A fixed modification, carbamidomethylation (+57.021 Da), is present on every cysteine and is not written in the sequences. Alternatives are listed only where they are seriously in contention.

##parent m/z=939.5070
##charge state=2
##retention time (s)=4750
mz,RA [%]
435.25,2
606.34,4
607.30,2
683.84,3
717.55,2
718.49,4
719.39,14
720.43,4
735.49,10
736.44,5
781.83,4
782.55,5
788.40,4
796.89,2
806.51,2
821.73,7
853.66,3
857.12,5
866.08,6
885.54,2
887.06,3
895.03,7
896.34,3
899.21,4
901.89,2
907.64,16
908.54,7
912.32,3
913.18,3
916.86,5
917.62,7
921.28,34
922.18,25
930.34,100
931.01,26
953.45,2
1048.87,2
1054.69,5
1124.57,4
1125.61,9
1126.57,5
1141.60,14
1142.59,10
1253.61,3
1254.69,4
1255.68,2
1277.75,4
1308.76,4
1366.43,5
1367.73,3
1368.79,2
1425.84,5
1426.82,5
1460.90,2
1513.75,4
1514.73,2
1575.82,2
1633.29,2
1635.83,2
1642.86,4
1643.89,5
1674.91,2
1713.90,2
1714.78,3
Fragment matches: 896.34 [y8] | 1308.76 [y12] | 796.89 [y15^2] | 853.66 [y16^2] | 1460.90 [b14] | 1674.91 [b16] | 1713.90 [b17-H2O] | 1714.78 [b17-NH3] | 930.34 [prec-H2O^2]
Likeliest peptide: ATIGQVGNLQHELVN[Deamidated]VGK
Match confidence: 40%
Neutral mass: 1876.999 Da

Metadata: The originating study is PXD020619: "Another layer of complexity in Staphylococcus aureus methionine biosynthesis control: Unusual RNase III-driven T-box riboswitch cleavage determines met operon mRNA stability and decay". Organism: Staphylococcus aureus subsp. aureus str. Newman. Experimental condition: strain: Newman; material: cells; medium: chemically defined medium without methionine; treatment: methionine addition after methionine deprivation; dose: 10 mM methionine; time: 60 min after methionine addition; method: Orbitrap Elite, label-free. Protease for the digest: trypsin. The peptide ions were fragmented by CID. The fragment scans are low resolution (about ±0.5 m/z).